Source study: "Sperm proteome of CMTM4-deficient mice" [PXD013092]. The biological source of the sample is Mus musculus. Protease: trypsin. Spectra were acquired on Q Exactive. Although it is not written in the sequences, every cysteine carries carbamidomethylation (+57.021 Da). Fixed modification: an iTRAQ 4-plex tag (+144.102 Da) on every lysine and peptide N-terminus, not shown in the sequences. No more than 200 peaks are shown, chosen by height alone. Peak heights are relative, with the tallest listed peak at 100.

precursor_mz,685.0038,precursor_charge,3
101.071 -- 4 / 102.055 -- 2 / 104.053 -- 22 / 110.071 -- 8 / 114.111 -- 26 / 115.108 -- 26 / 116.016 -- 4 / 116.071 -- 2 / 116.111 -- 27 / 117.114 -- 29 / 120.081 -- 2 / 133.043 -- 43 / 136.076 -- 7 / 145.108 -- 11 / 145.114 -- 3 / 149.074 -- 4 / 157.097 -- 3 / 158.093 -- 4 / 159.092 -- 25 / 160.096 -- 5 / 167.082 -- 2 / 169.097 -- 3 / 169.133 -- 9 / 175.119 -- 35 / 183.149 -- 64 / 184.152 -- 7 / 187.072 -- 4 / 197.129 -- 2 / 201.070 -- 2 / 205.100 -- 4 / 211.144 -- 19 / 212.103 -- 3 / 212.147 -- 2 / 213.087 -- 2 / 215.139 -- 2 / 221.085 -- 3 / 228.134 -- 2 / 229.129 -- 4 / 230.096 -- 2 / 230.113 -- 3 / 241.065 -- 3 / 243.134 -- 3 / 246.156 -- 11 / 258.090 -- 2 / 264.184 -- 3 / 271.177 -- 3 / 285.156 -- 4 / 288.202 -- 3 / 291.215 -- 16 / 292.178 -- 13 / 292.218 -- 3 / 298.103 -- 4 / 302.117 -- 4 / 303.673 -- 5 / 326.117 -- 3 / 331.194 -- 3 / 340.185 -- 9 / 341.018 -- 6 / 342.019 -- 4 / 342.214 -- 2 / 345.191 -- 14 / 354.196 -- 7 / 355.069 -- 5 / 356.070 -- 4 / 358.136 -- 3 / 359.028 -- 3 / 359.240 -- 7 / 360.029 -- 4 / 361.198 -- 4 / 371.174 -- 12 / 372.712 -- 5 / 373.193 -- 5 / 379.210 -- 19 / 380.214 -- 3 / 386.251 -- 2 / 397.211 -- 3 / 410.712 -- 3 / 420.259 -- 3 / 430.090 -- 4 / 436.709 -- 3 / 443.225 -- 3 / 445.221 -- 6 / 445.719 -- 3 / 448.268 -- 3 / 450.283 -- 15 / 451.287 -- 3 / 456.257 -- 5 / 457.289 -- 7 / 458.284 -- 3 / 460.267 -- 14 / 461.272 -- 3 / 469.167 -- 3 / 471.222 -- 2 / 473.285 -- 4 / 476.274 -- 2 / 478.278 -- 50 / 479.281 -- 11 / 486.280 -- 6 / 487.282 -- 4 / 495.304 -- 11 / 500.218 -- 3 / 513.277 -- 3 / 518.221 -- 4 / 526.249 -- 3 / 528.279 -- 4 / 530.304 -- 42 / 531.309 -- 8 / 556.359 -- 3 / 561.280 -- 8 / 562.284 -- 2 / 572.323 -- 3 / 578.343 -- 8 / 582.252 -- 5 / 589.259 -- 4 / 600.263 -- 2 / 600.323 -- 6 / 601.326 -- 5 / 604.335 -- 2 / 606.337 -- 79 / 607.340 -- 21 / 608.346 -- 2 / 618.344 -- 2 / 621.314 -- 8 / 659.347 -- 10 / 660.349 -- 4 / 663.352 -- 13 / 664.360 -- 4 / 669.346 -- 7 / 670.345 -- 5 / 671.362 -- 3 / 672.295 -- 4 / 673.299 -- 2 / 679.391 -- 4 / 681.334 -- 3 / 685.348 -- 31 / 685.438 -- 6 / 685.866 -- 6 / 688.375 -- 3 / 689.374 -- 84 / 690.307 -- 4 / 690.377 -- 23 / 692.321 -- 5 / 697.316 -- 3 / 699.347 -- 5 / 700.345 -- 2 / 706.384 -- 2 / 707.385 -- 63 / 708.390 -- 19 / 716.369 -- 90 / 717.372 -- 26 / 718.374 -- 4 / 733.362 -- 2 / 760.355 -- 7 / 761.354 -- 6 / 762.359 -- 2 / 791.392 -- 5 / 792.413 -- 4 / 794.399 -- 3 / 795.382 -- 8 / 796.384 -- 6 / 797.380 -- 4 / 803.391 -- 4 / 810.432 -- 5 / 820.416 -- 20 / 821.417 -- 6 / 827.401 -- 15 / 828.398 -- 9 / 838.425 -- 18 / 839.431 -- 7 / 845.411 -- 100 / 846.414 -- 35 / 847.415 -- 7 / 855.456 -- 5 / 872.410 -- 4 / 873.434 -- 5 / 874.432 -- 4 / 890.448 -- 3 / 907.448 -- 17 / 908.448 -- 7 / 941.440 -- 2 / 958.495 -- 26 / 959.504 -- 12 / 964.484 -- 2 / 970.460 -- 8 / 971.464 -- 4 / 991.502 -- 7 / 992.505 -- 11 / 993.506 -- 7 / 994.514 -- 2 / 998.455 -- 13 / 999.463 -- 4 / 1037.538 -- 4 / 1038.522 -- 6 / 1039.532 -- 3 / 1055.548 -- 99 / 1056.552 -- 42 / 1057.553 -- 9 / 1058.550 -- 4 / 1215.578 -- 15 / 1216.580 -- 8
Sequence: FSVQTMCPIEGEGNIAR [99%]
Chemical formula: C84[13C]3H141N24[15N]O28S2; Precursor error: +0.3 ppm; Cleavages seen: 16 of 16; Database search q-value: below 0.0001; Source protein: Aminoacyl tRNA synthase complex-interacting multifunctional protein 2 (Aimp2, Q8R010); Location: 199-215; Order taken from the database: none
Peak assignments: 101.07 immonium Q; 102.06 immonium E; 104.05 immonium M; 114.11 tag reporter; 115.11 tag reporter; 116.11 tag reporter; 117.11 tag reporter; 120.08 immonium F; 133.04 immonium C(cam); 145.11 cleaved tag; 158.09 y1-NH3; 175.12 y1; 183.15 PI-CO internal; 184.15 PI-CO internal isotope; 187.07 EG internal; 211.14 PI internal; 212.10 QT-H2O internal; 212.15 PI internal isotope; 215.14 IE-CO internal; 228.13 VQ internal; 229.13 y2-NH3; 230.10 CP-CO internal; 230.11 QT internal; 243.13 IE internal; 246.16 y2; 258.09 CP internal; 264.18 a1; 285.16 GNI internal; 292.18 b1; 340.19 PIE internal; 342.21 y3-NH3; 358.14 GEGN internal; 359.24 y3; 361.20 b2-H2O; 371.17 CPI internal; 379.21 b2; 380.21 b2 isotope; 397.21 PIEG internal; 450.28 a3; 451.29 a3 isotope; 456.26 y4-NH3; 460.27 b3-H2O; 461.27 b3-H2O isotope; 473.29 y4; 478.28 b3; 479.28 b3 isotope; 500.22 CPIE internal; 513.28 y5-NH3; 526.25 PIEGE internal; 528.28 y10 2+; 530.30 y5; 531.31 y5 isotope; 578.34 a4; 606.34 b4; 607.34 b4 isotope; 608.35 b4 2nd isotope; 659.35 y6; 660.35 y6 isotope; 679.39 a5; 689.37 b5-H2O; 690.38 b5-H2O isotope; 699.35 y7-NH3; 700.35 y7-NH3 isotope; 707.39 b5; 708.39 b5 isotope; 716.37 y7; 717.37 y7 isotope; 718.37 y7 2nd isotope; 810.43 a6; 820.42 b6-H2O; 821.42 b6-H2O isotope; 827.40 y8-H2O; 828.40 y8-H2O isotope; 838.43 b6; 839.43 b6 isotope; 845.41 y8; 846.41 y8 isotope; 847.42 y8 2nd isotope; 872.41 y16-H2O 2+; 958.50 y9; 959.50 y9 isotope; 970.46 a7; 971.46 a7 isotope; 998.46 b7; 999.46 b7 isotope; 1037.54 y10-H2O; 1038.52 y10-NH3; 1039.53 y10-NH3 isotope; 1055.55 y10; 1056.55 y10 isotope; 1057.55 y10 2nd isotope; 1058.55 y10 3rd isotope; 1215.58 y11; 1216.58 y11 isotope